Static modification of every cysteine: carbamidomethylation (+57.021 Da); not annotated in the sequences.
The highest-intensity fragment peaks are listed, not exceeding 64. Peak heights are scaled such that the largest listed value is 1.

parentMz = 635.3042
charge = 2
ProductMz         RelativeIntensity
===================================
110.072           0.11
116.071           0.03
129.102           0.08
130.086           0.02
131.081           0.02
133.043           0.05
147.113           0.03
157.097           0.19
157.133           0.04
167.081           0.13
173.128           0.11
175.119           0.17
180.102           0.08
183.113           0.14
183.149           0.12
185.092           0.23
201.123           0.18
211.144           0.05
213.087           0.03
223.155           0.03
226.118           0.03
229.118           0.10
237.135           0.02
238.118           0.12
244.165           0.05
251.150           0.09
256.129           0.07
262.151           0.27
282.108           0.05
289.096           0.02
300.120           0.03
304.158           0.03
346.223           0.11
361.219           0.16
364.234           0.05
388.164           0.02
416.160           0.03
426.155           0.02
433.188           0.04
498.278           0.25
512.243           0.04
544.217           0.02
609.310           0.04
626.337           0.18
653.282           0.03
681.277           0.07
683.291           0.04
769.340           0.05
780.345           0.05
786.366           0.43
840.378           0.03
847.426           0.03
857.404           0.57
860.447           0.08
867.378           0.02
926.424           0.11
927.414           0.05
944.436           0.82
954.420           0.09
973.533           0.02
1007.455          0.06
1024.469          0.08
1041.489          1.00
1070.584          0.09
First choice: LDPSACQHVSR
Estimated confidence: 0.99
Lower-ranked matches: n/a
Monoisotopic mass: 1268.5932 Da; Error: +0.5 ppm; Intensity explained: 77%; Bond coverage: 9 of 10; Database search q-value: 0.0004; Measured neutral mass: 1268.594 Da
Interpreted peaks: 175.119: y1 | 262.151: y2 | 361.219: y3 | 498.278: y4 | 626.337: y5 | 786.366: y6 | 857.404: y7 | 944.436: y8 | 1041.489: y9 | 229.118: b2 | 609.310: y5-NH3 | 769.340: y6-NH3 | 840.378: y7-NH3 | 926.424: y8-H2O | 927.414: y8-NH3 | 1024.469: y9-NH3 | 512.243: y9-H2O^2 | 201.123: a2 | 157.097: int(PS-CO) | 167.081: int(PS-H2O) | 185.092: int(PS) | 213.087: int(DP) | 237.135: int(HV) | 238.118: int(PSA-H2O) | 256.129: int(PSA) | 282.108: int(DPS-H2O) | 289.096: int(CQ) | 300.120: int(DPS) | 416.160: int(PSAC) | 426.155: int(CQH) | 544.217: int(PSACQ) | 681.277: int(PSACQH) | 110.072: immonium H | 133.043: immonium C(cam)

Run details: The study's record names Spodoptera frugiperda and Trichoplusia ni. Recorded for this sample: strain: Sf21; material: cells; extract: tryptic peptides, high pH reversed-phase prefractionated; method: MaxQuant Andromeda peak list, HCD FTMS. The enzyme used for digestion was trypsin. Multiply charged fragments may be listed at their singly charged m/z, since the data were charge-deconvoluted.